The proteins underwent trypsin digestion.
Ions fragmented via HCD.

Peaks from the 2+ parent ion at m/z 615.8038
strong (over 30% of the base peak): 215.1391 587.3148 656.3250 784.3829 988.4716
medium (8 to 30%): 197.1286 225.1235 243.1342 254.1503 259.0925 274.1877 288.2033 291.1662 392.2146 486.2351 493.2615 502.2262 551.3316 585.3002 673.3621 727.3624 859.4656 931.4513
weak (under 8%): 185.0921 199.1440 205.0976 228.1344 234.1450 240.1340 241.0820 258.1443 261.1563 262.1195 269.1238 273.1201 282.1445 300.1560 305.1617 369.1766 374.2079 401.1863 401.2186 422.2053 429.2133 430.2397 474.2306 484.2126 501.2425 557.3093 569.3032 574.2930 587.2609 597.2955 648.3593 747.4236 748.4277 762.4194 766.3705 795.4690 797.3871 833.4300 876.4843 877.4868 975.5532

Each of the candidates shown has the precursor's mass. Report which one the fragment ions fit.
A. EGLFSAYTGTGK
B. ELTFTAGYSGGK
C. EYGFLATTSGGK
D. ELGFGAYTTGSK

D = ELGFGAYTTGSK. How many b and y ions match? 3 for A, 3 for B, 1 for C and 11 for D.

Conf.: 99%
Annotation: 234.1450: y2 +SK; 291.1662: y3 +G; 392.2146: y4 +T; 493.2615: y5 +T; 656.3250: y6 +Y; 727.3624: y7 +A; 784.3829: y8 +G; 931.4513: y9 +F; 988.4716: y10 +G; 243.1342: b2 +EL; 300.1560: b3 +G; 374.2079: y4-H2O; 766.3705: y8-H2O; 225.1235: b2-H2O; 282.1445: b3-H2O; 429.2133: b4-H2O; 486.2351: b5-H2O; 215.1391: a2; 205.0976: internal-GF; 262.1195: internal-GFG